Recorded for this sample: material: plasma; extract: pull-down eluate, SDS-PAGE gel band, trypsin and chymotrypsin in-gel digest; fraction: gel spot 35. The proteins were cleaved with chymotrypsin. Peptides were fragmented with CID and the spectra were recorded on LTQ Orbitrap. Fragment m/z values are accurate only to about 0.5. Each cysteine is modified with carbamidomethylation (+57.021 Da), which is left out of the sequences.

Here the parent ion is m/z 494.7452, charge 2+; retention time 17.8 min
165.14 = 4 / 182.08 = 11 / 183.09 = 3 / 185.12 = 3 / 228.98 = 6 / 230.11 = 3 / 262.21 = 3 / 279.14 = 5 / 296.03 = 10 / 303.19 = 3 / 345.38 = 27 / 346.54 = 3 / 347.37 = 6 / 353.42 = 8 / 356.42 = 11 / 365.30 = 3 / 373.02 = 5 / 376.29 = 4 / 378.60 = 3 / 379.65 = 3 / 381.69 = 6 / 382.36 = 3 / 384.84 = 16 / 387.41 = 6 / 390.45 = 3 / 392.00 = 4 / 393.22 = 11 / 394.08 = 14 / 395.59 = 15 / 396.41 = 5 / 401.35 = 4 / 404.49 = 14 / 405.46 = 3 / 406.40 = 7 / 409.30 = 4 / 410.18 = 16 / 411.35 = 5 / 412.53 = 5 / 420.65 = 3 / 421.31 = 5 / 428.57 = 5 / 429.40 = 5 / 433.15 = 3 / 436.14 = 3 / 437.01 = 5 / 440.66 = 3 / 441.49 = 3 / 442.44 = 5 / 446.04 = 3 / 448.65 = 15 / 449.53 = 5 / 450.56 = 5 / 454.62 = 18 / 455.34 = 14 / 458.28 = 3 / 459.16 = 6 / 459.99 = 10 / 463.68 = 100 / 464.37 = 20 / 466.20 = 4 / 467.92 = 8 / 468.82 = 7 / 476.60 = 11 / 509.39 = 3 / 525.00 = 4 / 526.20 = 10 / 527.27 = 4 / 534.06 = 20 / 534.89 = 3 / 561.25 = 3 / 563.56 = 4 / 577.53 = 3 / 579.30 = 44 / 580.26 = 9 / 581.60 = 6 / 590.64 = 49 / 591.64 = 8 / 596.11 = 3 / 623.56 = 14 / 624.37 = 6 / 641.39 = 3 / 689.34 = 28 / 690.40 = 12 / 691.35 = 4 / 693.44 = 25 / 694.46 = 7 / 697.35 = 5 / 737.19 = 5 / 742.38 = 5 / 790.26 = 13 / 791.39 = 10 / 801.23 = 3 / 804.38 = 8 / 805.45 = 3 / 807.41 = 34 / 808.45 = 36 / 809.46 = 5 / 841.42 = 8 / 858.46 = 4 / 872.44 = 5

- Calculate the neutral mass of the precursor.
  987.476 Da [(m/z − 1.00728) × 2].

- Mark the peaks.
  182.08 -> y1, 185.12 -> b2, 279.14 -> y2-NH3, 296.03 -> y2, 393.22 -> y3-NH3, 409.30 -> b4, 410.18 -> y3, 411.35 -> y3 isotope, 579.30 -> b6, 580.26 -> y5, 693.44 -> b7, 694.46 -> b7 isotope, 804.38 -> y7, 805.45 -> y7 isotope, 807.41 -> b8

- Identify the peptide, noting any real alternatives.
  ALSHAVNNY (near certain)

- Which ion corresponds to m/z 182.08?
  The m/z 182.08 peak is y1, meaning the last residue (Y), charge 1+.

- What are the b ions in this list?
  b2, b4, b6, b7 and b8.